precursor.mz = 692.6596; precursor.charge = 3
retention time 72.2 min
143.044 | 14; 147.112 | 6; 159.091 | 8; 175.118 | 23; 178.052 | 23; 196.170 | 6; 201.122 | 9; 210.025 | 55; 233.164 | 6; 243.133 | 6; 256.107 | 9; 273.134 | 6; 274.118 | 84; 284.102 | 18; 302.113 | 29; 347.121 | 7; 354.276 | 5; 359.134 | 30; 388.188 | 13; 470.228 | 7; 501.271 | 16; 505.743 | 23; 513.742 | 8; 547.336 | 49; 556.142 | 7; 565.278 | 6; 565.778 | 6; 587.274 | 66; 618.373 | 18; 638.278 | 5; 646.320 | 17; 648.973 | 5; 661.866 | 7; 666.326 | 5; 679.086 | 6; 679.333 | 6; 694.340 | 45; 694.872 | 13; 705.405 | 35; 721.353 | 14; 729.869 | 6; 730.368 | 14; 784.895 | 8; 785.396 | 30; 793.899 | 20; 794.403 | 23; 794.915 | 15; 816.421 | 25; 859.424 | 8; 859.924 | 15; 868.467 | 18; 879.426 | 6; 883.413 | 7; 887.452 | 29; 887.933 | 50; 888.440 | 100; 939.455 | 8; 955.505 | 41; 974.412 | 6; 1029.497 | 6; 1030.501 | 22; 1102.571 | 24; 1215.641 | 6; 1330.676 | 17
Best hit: N(+0.98)WGMQQDLFSYSAPFRK
ID confidence: very high
Modified residues: deamidation on N1
Molecular formula: C95H134N24O27S
Bond coverage: 13 of 16
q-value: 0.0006
Source protein: Phycobiliprotein ApcE (apcE, Q55544)
Species: Synechocystis sp.
Neutral mass: 2074.957 Da
Stretches of unproven order: N1-W2, P14-R16
Fragment matches: 147.112 y(1) | 547.336 y(4) | 618.373 y(5) | 705.405 y(6) | 868.467 y(7) | 955.505 y(8) | 1102.571 y(9) | 1215.641 y(10) | 1330.676 y(11) | 729.869 y(12)^2+ | 793.899 y(13)^2+ | 859.424 y(14)^2+ | 887.933 y(15)^2+ | 302.113 b(2) | 359.134 b(3) | 974.412 b(8) | 721.353 y(12)-NH3^2+ | 784.895 y(13)-H2O^2+ | 785.396 y(13)-NH3^2+ | 879.426 y(15)-NH3^2+ | 284.102 b(2)-H2O | 274.118 a(2) | 159.091 immonium W | 794.403 y(13)^2+ isotope | 859.924 y(14)^2+ isotope | 888.440 y(15)^2+ isotope

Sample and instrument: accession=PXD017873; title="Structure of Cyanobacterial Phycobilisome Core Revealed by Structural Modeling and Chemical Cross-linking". Sample organism: Synechocystis sp. PCC 6803 substr. GT-S. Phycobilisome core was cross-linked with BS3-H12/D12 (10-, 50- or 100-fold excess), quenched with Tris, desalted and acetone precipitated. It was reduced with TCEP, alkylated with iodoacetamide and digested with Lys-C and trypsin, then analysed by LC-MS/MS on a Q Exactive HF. The digest was prepared with trypsin. Run on Q Exactive HF.